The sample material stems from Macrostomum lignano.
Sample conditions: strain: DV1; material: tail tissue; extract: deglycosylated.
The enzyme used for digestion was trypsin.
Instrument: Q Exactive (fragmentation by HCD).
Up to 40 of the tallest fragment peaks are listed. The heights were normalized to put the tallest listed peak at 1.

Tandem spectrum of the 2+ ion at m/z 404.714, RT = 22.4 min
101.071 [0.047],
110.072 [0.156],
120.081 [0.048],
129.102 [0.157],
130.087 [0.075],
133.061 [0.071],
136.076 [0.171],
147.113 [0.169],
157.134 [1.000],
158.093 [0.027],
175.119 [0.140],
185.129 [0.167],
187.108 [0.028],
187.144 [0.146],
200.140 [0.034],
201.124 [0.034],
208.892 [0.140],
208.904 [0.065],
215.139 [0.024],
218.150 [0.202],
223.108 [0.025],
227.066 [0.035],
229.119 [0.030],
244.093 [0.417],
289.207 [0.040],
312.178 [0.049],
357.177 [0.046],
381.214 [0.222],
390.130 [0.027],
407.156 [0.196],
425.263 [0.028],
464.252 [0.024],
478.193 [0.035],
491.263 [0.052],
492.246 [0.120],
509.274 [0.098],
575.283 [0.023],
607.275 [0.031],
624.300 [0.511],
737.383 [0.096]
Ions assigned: [(101.071, "immonium Q"), (129.102, "y1-H2O+"), (130.087, "y1-NH3+"), (136.076, "immonium Y"), (147.113, "y1+"), (157.134, "a2+"), (185.129, "b2+"), (200.140, "y2-H2O+"), (201.124, "y2-NH3+"), (218.150, "y2+"), (229.119, "int LD"), (244.093, "int DQ"), (357.177, "int LDQ"), (381.214, "y3+"), (407.156, "int DQY"), (478.193, "int DQYA"), (491.263, "y4-H2O+"), (492.246, "y4-NH3+"), (509.274, "y4+"), (607.275, "y5-NH3+"), (624.300, "y5+"), (737.383, "y6+")]
Match: ALDQYAK
Certainty: 0.99
Mods: none
Theoretical neutral mass: 807.4127 Da
Backbone bonds with an ion: 6 of 6
Order not shown by the fragments: none